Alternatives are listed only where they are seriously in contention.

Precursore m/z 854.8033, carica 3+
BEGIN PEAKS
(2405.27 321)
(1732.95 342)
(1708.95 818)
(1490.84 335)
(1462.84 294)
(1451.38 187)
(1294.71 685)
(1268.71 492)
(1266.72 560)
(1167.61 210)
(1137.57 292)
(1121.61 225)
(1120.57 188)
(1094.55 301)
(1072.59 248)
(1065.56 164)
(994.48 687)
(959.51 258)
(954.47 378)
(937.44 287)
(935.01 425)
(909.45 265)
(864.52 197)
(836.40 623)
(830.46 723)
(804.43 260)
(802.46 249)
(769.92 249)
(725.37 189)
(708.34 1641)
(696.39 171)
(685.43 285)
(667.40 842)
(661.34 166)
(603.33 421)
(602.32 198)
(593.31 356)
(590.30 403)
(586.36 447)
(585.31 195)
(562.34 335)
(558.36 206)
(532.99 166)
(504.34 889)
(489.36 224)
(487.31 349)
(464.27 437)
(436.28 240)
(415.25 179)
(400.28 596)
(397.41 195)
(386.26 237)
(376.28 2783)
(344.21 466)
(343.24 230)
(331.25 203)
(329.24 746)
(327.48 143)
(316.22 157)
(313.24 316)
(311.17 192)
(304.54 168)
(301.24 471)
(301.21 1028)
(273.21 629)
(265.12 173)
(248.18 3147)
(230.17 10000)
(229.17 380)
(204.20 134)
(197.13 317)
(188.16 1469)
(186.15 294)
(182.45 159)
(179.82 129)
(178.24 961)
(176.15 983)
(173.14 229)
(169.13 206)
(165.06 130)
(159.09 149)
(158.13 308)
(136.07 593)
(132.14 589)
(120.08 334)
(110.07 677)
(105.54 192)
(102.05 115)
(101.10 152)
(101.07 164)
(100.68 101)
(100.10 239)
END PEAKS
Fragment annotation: 376.28 (y(1)) | 504.34 (y(2)) | 667.40 (y(3)) | 830.46 (y(4)) | 959.51 (y(5)) | 1072.59 (y(6)) | 1268.71 (y(8)) | 301.21 (b(1)) | 464.27 (b(2)) | 593.31 (b(3)) | 708.34 (b(4)) | 836.40 (b(5)) | 937.44 (b(6)) | 1294.71 (b(7)) | 696.39 (b(8)++) | 1490.84 (b(9)) | 802.46 (b(10)++) | 1732.95 (b(11)) | 487.31 (y(2)-NH3) | 273.21 (a(1)) | 436.28 (a(2)) | 909.45 (a(6)) | 1266.72 (a(7)) | 1462.84 (a(9)) | 602.32 (PVLEY internal) | 230.17 (whole tag)
Likeliest peptide: (+229.16)-AYEDQTK(+229.16)PVLEYYQK(+229.16) [high, 99%]
Formula: C110[13C]12H187N22[15N]3O34 | Precursor error: -4.1 ppm | Bond coverage: 14 of 14 | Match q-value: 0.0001 | From protein: GTP:AMP phosphotransferase AK3, mitochondrial (AK3, Q9UIJ7) | Protein positions: 175-189 | Organism: Homo sapiens | Order not shown by the fragments: none

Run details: Derived from Homo sapiens. Recorded for this sample: material: secretome (cell culture supernatant). Enzyme: trypsin. Mass spectrometer: Q Exactive.